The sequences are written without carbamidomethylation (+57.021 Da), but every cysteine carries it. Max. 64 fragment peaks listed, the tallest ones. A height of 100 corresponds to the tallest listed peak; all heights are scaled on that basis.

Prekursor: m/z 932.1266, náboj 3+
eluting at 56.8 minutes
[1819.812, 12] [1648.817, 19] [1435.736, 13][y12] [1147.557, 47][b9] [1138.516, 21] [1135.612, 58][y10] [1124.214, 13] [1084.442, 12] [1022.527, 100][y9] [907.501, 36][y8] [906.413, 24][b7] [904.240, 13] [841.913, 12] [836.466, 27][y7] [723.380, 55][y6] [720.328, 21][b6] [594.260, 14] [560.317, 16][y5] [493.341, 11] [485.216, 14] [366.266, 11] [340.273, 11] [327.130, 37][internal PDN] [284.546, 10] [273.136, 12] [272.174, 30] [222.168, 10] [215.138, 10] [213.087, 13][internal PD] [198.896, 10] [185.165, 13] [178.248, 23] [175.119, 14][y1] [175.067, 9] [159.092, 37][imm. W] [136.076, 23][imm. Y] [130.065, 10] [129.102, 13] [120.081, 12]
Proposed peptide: KDGQQYWLQPDNWLDAIYSNALR [50%]; alternatively KDGQQYWLQPDNWIDAIYSNALR [50%]
Leucine and isoleucine cannot be told apart here.
Neutral mass: 2793.358 Da

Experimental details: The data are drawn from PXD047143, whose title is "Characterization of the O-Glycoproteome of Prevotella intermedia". Organism of origin: Prevotella intermedia ATCC 25611 = DSM 20706. The sample: strain: ATCC 25611. Protease used: trypsin. Spectrometer: Orbitrap Fusion Lumos.